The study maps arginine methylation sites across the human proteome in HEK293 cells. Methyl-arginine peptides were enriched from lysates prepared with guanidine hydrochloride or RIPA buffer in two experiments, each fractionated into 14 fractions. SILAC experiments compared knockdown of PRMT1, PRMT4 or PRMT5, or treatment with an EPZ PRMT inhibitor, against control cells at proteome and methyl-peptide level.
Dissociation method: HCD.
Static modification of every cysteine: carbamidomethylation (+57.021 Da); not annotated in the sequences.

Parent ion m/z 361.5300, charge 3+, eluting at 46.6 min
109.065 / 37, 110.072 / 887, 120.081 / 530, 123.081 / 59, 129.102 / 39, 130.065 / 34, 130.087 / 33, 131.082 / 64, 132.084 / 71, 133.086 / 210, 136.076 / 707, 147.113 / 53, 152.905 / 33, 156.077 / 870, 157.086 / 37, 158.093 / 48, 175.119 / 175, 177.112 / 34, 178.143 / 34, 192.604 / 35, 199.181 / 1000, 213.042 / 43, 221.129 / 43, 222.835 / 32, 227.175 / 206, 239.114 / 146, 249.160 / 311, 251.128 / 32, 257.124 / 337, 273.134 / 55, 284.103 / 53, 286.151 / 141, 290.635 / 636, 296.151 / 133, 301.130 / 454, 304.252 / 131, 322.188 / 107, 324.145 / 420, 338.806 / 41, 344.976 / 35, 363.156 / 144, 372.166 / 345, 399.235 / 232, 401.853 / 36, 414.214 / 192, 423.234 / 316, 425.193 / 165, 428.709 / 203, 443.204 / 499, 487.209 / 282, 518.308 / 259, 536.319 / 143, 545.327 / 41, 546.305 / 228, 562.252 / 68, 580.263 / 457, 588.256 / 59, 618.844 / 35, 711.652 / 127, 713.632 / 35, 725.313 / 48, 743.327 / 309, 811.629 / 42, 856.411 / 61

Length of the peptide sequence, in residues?
Its length is 8 residues.

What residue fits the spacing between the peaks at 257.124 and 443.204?
The gap is 186.080, which matches tryptophan (W), residue mass 186.079.

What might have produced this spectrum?
1. LILYHWTH - very high, 99%

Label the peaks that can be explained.
- y(1) +H, 156.077
- y(2) +T, 257.124
- y(3) +W, 443.204
- y(4) +H, 580.263
- y(4)^2, 290.635
- y(5) +Y, 743.327
- y(5)^2, 372.166
- y(6) +L, 856.411
- y(6)^2, 428.709
- b(2) +LI, 227.175
- y(2)-18, 239.114
- y(3)-18, 425.193
- y(4)-18, 562.252
- y(5)-18, 725.313
- a(2), 199.181
- int YH-28, 273.134
- int HW-28, 296.151
- int YH, 301.130
- int HW, 324.145
- int LYH, 414.214
- int YHW, 487.209
- int YHWT, 588.256
- imm H, 110.072
- imm Y, 136.076

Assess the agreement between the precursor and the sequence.
Expected m/z 361.5309; deviation -2.5 ppm.

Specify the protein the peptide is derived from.
Ganglioside-induced differentiation-associated protein 1 (GDAP1, Q8TB36), residues 26 to 33.

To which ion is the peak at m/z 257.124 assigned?
m/z 257.124: y(2), the last 2 residues (TH), charge 1+.